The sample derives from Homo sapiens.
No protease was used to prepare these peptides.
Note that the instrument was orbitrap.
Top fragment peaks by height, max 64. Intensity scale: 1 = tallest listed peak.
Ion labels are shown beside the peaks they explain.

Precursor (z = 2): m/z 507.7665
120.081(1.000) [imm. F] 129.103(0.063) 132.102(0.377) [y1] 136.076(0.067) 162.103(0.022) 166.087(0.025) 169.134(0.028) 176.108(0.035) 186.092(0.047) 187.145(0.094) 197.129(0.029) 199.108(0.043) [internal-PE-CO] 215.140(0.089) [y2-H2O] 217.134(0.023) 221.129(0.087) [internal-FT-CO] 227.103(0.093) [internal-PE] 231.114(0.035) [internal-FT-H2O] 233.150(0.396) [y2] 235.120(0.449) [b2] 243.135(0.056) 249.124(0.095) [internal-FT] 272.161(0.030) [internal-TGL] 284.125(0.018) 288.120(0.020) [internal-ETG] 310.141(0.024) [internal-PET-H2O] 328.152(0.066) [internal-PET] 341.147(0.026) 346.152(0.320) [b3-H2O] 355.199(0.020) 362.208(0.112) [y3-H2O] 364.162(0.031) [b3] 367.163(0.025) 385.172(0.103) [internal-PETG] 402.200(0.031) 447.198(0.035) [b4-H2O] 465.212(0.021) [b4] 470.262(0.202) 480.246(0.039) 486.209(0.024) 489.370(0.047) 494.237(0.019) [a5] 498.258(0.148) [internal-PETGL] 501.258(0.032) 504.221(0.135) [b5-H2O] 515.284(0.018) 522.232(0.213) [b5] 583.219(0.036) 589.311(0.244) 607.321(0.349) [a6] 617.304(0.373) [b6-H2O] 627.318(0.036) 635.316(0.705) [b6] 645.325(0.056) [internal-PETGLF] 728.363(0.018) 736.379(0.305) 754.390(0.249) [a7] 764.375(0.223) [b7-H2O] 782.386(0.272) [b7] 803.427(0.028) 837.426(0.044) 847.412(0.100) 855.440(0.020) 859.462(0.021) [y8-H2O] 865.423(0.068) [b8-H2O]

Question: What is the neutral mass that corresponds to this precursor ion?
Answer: Result 1013.518 Da; calc: (m/z − 1.00728) × 2.

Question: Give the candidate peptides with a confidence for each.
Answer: HPETGLFTL (confidence 0.99)

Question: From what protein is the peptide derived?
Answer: Advanced glycosylation end product-specific receptor (AGER, Q15109), residues 180 to 188.

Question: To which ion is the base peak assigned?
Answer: The peak at m/z 120.081 is the ion imm. F, which here means the immonium ion of phenylalanine.